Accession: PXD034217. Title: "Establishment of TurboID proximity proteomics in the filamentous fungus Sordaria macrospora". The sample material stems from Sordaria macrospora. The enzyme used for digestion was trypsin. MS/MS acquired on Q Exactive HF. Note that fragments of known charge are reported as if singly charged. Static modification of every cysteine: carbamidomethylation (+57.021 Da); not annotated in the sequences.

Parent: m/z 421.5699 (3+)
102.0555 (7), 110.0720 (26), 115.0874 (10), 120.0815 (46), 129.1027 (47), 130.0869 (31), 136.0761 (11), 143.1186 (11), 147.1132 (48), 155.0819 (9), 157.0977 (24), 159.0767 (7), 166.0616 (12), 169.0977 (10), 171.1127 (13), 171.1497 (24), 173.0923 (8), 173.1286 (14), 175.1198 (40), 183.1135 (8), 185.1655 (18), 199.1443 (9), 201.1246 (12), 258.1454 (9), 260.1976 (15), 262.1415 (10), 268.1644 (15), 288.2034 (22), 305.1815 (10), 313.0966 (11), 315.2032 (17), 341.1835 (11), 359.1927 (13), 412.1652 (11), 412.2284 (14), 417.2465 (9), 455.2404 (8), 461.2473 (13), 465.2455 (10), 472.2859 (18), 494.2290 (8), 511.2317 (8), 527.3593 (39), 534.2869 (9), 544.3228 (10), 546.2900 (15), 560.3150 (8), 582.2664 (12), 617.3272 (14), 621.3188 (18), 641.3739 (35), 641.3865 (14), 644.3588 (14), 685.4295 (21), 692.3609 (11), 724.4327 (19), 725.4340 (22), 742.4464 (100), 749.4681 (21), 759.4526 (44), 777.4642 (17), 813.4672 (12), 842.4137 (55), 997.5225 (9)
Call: VTTGVLASTQASK, 0.99
Modified residues: none
Formula: C53H95N15O20
Share of listed intensity explained: 19%
Cleavages seen: 7 of 12
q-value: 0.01
Protein: ABC transporter domain-containing protein (SMACR_05099, A0A8S8ZWU8)
Measured neutral mass: 1261.688 Da
Identified fragments:
102.0555 7 ?
110.0720 26 ?
115.0874 10 ?
120.0815 46 ?
129.1027 47 y1-18
130.0869 31 y1-17
136.0761 11 ?
143.1186 11 ?
147.1132 48 y1
155.0819 9 ?
157.0977 24 ?
159.0767 7 ?
166.0616 12 ?
169.0977 10 ?
171.1127 13 ?
171.1497 24 ?
173.0923 8 ?
173.1286 14 a2
175.1198 40 ?
183.1135 8 b2-18
185.1655 18 ?
199.1443 9 ?
201.1246 12 b2
258.1454 9 ?
260.1976 15 ?
262.1415 10 ?
268.1644 15 ?
288.2034 22 ?
305.1815 10 y3
313.0966 11 ?
315.2032 17 ?
341.1835 11 b4-18
359.1927 13 b4
412.1652 11 ?
412.2284 14 ?
417.2465 9 ?
455.2404 8 ?
461.2473 13 ?
465.2455 10 ?
472.2859 18 ?
494.2290 8 ?
511.2317 8 ?
527.3593 39 ?
534.2869 9 y5
544.3228 10 ?
546.2900 15 ?
560.3150 8 ?
582.2664 12 ?
617.3272 14 ?
621.3188 18 y6
641.3739 35 ?
641.3865 14 ?
644.3588 14 ?
685.4295 21 ?
692.3609 11 y7
724.4327 19 ?
725.4340 22 ?
742.4464 100 ?
749.4681 21 ?
759.4526 44 ?
777.4642 17 ?
813.4672 12 ?
842.4137 55 ?
997.5225 9 ?